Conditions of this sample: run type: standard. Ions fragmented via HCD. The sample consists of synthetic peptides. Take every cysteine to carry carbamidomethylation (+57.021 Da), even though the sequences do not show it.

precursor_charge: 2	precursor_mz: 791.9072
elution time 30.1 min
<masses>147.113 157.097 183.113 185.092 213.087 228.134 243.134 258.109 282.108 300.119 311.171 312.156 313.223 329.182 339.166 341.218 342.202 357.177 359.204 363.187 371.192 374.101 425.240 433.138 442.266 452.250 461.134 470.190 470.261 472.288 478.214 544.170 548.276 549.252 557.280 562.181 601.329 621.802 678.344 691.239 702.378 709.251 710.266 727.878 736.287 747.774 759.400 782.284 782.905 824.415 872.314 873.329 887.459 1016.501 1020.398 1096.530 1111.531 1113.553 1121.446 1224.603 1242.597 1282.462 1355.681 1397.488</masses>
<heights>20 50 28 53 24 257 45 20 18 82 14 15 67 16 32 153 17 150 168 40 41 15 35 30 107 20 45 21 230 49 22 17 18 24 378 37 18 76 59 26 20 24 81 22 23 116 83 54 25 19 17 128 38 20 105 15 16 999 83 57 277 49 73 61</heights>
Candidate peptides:
1) GAVIEPEQGTELPSR [99%]
Molecular formula: C67H111N19O25
Monoisotopic mass: 1581.7999 Da
Marked peaks: y10 1113.55; y10^2 557.28; y11 1242.60; b3 228.13; b5 470.26; y3 359.20; b4 341.22; a5 442.27; y7 759.40; y11^2 621.80; y12 1355.68; a4 313.22; y12^2 678.34; b12 1224.60; internal-PS 185.09; internal-PS-CO 157.10; y4 472.29; internal-IE 243.13; y8 887.46; precursor-H2O^2 782.91; y13^2 727.88; y9 1016.50; internal-EQ 258.11; y6 702.38; b5-H2O 452.25; b8 824.42; y5 601.33; y10-H2O^2 548.28; internal-VIE 342.20; b11 1111.53; y10-NH3 1096.53